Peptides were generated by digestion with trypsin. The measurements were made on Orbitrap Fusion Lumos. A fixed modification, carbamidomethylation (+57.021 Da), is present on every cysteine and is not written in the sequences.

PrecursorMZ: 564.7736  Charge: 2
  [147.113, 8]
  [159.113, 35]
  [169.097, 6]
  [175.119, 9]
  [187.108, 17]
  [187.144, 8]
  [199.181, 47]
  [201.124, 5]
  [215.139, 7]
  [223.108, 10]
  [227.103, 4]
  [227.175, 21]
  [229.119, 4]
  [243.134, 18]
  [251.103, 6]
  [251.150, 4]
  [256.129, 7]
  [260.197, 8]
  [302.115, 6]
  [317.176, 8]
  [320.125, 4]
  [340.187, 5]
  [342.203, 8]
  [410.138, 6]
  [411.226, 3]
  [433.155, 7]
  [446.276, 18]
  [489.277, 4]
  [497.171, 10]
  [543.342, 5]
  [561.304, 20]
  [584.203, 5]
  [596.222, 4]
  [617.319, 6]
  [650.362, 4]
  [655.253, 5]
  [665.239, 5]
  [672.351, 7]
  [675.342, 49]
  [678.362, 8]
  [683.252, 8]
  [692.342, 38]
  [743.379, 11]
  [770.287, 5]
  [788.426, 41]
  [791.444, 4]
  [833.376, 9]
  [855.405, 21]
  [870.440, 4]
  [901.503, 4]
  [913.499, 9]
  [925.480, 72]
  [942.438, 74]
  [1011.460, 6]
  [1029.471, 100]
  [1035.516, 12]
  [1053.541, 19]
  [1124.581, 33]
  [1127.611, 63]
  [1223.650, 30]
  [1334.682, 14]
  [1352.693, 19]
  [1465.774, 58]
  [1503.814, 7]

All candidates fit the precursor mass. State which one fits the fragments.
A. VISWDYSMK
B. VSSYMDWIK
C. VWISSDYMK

B fits best.

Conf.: near certain
Peak assignments:
mz,ion
147.113,y1
159.113,a2
169.097,b2-H2O
187.108,b2
256.129,b3-H2O
260.197,y2
410.138,YMD internal
433.155,MDW internal
446.276,y3
497.171,SYMD internal
561.304,y4
692.342,y5
855.405,y6
942.438,y7
1011.460,y8-H2O
1029.471,y8